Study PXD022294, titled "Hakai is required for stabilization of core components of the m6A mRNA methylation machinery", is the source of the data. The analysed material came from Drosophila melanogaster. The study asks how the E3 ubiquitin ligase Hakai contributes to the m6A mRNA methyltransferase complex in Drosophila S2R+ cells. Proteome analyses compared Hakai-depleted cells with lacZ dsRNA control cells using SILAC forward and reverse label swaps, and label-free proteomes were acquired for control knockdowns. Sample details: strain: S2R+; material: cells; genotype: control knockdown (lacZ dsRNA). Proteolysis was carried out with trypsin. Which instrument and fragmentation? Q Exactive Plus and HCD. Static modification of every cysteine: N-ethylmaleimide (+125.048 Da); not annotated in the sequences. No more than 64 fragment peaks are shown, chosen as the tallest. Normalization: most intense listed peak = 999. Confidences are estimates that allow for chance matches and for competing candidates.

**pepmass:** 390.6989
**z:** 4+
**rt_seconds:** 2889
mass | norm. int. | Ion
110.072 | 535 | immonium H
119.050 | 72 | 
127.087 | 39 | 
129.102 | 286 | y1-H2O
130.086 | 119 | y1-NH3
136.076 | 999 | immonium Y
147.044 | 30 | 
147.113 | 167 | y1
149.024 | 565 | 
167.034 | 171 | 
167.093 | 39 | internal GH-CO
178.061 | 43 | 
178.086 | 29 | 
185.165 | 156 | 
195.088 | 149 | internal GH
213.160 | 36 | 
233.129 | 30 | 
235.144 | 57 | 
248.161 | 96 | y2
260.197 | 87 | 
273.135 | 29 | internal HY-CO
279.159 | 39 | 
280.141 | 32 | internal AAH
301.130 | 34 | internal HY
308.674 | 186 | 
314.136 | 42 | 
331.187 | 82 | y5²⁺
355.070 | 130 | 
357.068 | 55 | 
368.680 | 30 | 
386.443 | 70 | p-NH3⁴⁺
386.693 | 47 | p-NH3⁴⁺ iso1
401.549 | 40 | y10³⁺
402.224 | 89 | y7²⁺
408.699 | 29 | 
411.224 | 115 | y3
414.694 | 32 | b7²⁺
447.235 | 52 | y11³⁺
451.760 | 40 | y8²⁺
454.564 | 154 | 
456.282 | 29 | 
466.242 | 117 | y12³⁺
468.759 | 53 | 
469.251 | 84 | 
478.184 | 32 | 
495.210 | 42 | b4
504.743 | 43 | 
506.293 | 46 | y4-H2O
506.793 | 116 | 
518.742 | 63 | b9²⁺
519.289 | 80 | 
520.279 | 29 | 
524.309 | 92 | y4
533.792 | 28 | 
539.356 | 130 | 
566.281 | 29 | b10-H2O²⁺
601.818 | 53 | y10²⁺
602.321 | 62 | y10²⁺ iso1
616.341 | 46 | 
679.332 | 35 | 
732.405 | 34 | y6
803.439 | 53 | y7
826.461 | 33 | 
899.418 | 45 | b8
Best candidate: YGHHYVAAHIYTK (0.99)
PTMs: none | Chemical formula: C74H102N20O18 | Precursor mass error: -1.0 ppm | Share of listed intensity explained: 58% | Bond coverage: 12 of 12 | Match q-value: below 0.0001 | Residues the ladder does not order: none